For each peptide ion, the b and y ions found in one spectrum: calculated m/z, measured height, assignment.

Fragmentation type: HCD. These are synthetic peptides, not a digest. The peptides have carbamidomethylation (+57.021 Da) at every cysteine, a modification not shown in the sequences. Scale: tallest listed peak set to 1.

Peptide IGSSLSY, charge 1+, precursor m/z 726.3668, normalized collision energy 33
171.113	0.352 <b2>
182.081	0.241 <y1>
258.145	0.333 <b3>
269.113	0.796 <y2>
345.177	1.000 <b4>
382.197	0.130 <y3>
458.261	0.241 <b5>
545.293	0.093 <b6>

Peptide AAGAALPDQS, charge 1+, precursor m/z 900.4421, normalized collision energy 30
200.103	0.060 <b3>
234.108	0.150 <y2>
271.140	0.180 <b4>
342.177	0.410 <b5>
349.135	0.070 <y3>
446.188	1.000 <y4>
455.261	0.160 <b6>
559.272	0.170 <y5>

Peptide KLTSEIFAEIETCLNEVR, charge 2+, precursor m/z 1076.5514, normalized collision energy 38
175.119	0.600 <y1>
242.186	0.290 <b2>
274.187	0.570 <y2>
343.234	0.220 <b3>
403.230	0.050 <y3>
517.273	0.200 <y4>
559.309	0.290 <b5>
630.357	0.160 <y5>
672.393	0.240 <b6>
790.388	0.150 <y6>
891.435	0.670 <y7>
1020.478	0.700 <y8>
1133.562	0.780 <y9>
1262.604	0.650 <y10>
1333.642	0.950 <y11>
1480.710	1.000 <y12>
1593.794	0.290 <y13>